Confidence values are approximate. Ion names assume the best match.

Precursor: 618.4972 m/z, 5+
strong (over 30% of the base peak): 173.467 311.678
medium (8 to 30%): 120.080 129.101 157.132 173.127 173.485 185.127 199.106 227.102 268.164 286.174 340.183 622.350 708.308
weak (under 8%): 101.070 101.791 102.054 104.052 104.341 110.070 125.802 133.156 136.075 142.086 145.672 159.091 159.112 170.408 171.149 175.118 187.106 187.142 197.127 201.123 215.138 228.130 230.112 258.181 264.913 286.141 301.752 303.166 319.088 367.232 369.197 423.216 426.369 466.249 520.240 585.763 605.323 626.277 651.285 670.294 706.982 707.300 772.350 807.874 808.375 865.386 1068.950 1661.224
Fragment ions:
ion	m/z
y1+	175.118
y3+	369.197
y5+	622.350
y5++	311.678
y9++	520.240
y10++	585.763
y11++	651.285
y12++	708.308
y13++	772.350
y14++	807.874
y15++	865.386
y16+++	626.277
b2+	185.127
b3+	286.174
y5-NH3+	605.323
y5-NH3++	303.166
b3-H2O+	268.164
b4-H2O+	367.232
a2+	157.132
a3+	258.181
internal TV-CO	173.127
internal LT-CO	187.142
internal VP	197.127
internal PE-CO	199.106
internal TV	201.123
internal LT	215.138
internal PE	227.102
internal TQ	230.112
internal PEL	340.183
imm Q	101.070
imm E	102.054
imm M	104.052
imm H	110.070
imm F	120.080
y14++ iso1	808.375
Top hit: ALTVPELTQQMFDAKNMMAAC[Carbamidomethyl]DPRHGR (very high, 99%)
PTMs: carbamidomethylation on C21; Theoretical neutral mass: 3087.4511 Da; Mass error: -0.5 ppm; Precursor neutral mass: 3087.450 Da; Order not shown by the fragments: A1-L2, V4-M11, A19-D22, P23-R24, H25-G26

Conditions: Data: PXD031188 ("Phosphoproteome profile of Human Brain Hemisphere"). In terms of species, the sample is from Homo sapiens. Experimental condition: material: brain, cerebellar vermis; hemisphere: left; extract: TiO2 phosphopeptide enrichment. The protein sample was treated with trypsin for digestion. These are HCD spectra acquired on Orbitrap Fusion.